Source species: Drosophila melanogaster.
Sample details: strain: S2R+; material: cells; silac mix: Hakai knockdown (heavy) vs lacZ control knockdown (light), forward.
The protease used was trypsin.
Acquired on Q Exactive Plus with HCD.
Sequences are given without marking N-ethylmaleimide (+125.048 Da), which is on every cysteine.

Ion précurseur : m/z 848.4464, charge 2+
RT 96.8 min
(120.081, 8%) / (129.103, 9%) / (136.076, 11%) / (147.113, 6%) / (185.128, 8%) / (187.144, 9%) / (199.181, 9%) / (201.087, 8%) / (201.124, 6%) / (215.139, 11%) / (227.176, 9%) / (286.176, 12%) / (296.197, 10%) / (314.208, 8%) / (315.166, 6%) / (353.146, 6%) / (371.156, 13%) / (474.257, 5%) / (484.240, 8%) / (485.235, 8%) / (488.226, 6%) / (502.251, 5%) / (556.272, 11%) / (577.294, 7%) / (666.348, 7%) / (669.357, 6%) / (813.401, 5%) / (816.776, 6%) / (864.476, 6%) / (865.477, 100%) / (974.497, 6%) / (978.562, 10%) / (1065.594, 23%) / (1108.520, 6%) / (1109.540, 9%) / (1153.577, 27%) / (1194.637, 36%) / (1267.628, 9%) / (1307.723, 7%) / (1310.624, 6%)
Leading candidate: AESTIESLPVIAGNER[Label:13C(6)15N(4)] (0.99)
Mods: a heavy SILAC label on R16
Theoretical neutral mass: 1694.8714 Da
Protein's organism: Drosophila melanogaster
Precursor neutral mass: 1694.878 Da
Annotation:
- 185.13: y1
- 485.24: y4
- 556.27: y5
- 669.36: y6
- 865.48: y8
- 978.56: y9
- 1065.59: y10
- 1194.64: y11
- 1307.72: y12
- 201.09: b2
- 502.25: b5
- 371.16: b4-H2O
- 484.24: b5-H2O
- 813.40: b8-H2O
- 474.26: a5
- 187.14: int. TI-CO
- 201.12: int. SL
- 215.14: int. TI